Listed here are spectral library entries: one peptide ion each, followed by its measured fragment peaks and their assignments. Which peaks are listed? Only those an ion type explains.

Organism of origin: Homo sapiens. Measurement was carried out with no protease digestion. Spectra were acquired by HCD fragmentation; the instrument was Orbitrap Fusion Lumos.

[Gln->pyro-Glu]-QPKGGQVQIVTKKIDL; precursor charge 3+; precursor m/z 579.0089
230.149	21.25 internal TK
247.128	26.58 y2
290.148	20.20 b6²⁺
339.681	47.56 b7²⁺
403.710	30.39 b8²⁺
408.762	29.40 y7²⁺
465.305	20.36 y8²⁺
468.255	17.03 internal PKGGQ
488.306	25.65 y4
520.821	15.30 y9-NH3²⁺
562.261	36.24 b6-NH3
573.333	43.86 precursor-NH3³⁺
616.403	25.46 y5
661.330	23.32 b7-NH3
678.356	96.46 b7
688.404	17.20 b13²⁺
717.450	96.55 y6
744.948	22.77 b14²⁺
789.390	18.18 b8-NH3
798.508	19.78 y7-H2O
806.415	92.17 b8
816.518	100.00 y7
919.499	38.43 b9
929.602	63.01 y8
1040.632	17.09 y9-NH3
Certainty: 99%

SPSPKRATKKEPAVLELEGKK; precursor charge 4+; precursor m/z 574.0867
129.102	39.46 y1-H2O
147.113	13.79 y1
157.097	27.33 a2
185.091	20.97 b2
186.124	13.31 internal GK
332.228	17.36 y3
408.744	34.49 y7²⁺
460.264	38.48 b13³⁺
493.287	96.96 b14³⁺
530.982	71.14 b15³⁺
552.329	21.95 y20⁴⁺
552.582	26.38 y20⁴⁺ 13C
569.584	27.50 precursor-H2O⁴⁺
569.834	52.91 precursor-NH3⁴⁺
570.084	35.66 precursor-NH3⁴⁺ 13C
605.848	11.57 b11²⁺
611.690	12.67 b17³⁺
674.739	28.32 y18³⁺
685.386	14.92 y6-H2O
689.892	35.98 b13²⁺
703.398	100.00 y6
703.751	44.87 y19³⁺
736.101	15.78 y20³⁺
739.427	66.84 b14²⁺
795.968	20.57 b15²⁺
816.482	88.23 y7
860.492	28.37 b16²⁺
915.553	22.52 y8
Certainty: 99%

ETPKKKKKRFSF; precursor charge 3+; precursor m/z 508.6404
120.080	2.57 immonium F
203.102	10.89 a2
213.087	5.12 b2-H2O
226.154	8.58 internal PK
231.097	6.17 b2
431.942	20.36 y10³⁺
465.625	6.47 y11³⁺
502.636	89.11 precursor-H2O³⁺
502.969	100.00 precursor-NH3³⁺
534.837	4.24 y8²⁺
598.885	4.34 y9²⁺
638.899	3.44 y10-NH3²⁺
647.410	54.15 y10²⁺
684.383	4.75 y5
812.475	3.57 y6
940.569	2.83 y7
Certainty: 99%

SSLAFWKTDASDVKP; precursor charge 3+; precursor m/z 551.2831
116.070	74.71 y1
120.081	45.99 immonium F
147.076	68.58 a2
157.133	22.25 internal LA-CO
159.092	22.62 immonium W
175.071	62.13 b2
185.128	21.42 internal LA
228.170	42.84 internal VK
244.165	41.16 y2
270.144	100.00 b3-H2O
288.155	44.33 b3
315.181	16.73 internal WK
334.155	18.72 internal FW
343.233	35.84 y3
359.192	27.17 b4
480.754	17.09 y9²⁺
573.792	28.29 y10²⁺
647.326	57.45 y11²⁺
682.845	68.58 y12²⁺
731.354	15.24 y7
739.387	38.70 y13²⁺
832.403	51.28 y8
960.499	37.19 y9
Certainty: 99%

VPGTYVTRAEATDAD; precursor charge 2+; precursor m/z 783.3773
169.133	25.93 a2
197.128	25.07 b2
205.081	21.86 y2
256.128	23.22 internal PGT
320.108	7.82 y3
490.263	7.74 a5
518.260	8.63 b5
681.337	38.11 b13²⁺
724.836	37.89 y14-H2O²⁺
733.840	73.64 y14²⁺
949.418	40.12 y9
1048.495	48.49 y10
1074.552	19.23 b10
1211.557	48.17 y11
1312.592	21.63 y12
1351.610	9.46 y13-H2O
1361.660	7.98 b13
1369.624	100.00 y13
1466.675	26.51 y14
Certainty: 99%

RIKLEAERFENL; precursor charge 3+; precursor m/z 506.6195
120.081	16.82 immonium F
132.102	19.75 y1
229.118	10.27 y2-NH3
320.710	7.60 b5²⁺
398.285	8.95 b3
498.800	7.28 b8²⁺
500.948	13.09 precursor-NH3³⁺
636.856	40.52 b10²⁺
685.362	12.63 b11-NH3²⁺
693.877	100.00 b11²⁺
807.403	7.99 y6
878.438	17.84 y7
1007.476	7.14 y8
Certainty: 99%